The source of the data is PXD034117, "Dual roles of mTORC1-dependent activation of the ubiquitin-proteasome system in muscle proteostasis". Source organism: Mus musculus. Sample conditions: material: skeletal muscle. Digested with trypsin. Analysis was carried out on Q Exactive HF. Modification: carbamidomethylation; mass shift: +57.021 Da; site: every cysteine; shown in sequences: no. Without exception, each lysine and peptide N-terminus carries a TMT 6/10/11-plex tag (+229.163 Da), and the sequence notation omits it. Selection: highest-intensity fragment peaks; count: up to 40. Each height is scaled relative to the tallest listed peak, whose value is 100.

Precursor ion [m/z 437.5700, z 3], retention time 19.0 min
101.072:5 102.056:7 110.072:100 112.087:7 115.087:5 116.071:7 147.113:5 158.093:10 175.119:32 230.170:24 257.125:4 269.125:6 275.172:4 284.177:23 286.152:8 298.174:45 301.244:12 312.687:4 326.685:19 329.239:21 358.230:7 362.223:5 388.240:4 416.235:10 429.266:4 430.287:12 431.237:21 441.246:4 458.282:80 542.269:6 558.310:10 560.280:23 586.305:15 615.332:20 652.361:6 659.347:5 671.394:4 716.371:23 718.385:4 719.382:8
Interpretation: VEHGVEGAQR (confidence 90%)
Monoisotopic mass: 1309.6942 Da
Error: -4.6 ppm
Share of listed intensity explained: 76%
Bonds covered: 7 of 9
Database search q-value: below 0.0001
Species: Mus musculus
Precursor neutral mass: 1309.688 Da
Ion assignments:
* 110.072 = immonium H
* 458.282 = b2
* 298.174 = b3 2+
* 175.119 = y1
* 230.170 = whole tag
* 560.280 = y5
* 716.371 = y7
* 329.239 = b1
* 431.237 = y4
* 326.685 = b4 2+
* 430.287 = a2
* 301.244 = a1
* 158.093 = y1-NH3
* 286.152 = y2-NH3
* 102.056 = immonium E
* 112.087 = immonium R-NH3
* 652.361 = b4
* 542.269 = y5-H2O
* 659.347 = y6
* 101.072 = immonium Q
* 257.125 = int(GAQ)